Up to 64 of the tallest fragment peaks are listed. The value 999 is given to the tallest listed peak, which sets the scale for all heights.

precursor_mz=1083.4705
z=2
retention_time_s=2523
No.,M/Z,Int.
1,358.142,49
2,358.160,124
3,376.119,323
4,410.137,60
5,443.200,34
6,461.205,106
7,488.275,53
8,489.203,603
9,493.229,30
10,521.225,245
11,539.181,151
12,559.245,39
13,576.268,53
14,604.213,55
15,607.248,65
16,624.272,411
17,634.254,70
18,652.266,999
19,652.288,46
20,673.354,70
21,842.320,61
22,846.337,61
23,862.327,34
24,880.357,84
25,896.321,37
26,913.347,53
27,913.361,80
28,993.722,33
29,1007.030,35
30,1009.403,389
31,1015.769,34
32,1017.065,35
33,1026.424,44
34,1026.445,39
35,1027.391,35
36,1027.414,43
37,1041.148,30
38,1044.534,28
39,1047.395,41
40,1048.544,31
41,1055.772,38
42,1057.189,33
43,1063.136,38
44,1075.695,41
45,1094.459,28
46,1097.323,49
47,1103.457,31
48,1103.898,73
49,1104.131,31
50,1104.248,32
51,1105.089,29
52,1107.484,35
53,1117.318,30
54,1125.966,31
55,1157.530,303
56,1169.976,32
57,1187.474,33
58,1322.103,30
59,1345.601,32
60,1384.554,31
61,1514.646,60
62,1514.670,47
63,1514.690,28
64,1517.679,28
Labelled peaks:
652.266,b5
489.203,b4
624.272,a5
1009.403,b8
376.119,b3
1157.530,y11
521.225,DELY internal
358.160,DEL internal
461.205,a4
880.357,b7
634.254,b5-H2O
673.354,y7
488.275,y5
358.142,PME internal
1514.670,y14
Assignment: MDELYPMEPEEEANGGEIL (0.90)
Calculated monoisotopic mass: 2164.9181 Da
Matched intensity: 65%
Neutral mass: 2164.926 Da
Order taken from the database: M1-E3, P6-M7, P9-E12, A13-N14, G15-L19

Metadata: Sample source (organism): Mus musculus. Recorded for this sample: material: hippocampus; extract: endogenous peptide extract. Enzyme field: none; sample not digested. Acquisition was done on timsTOF HT.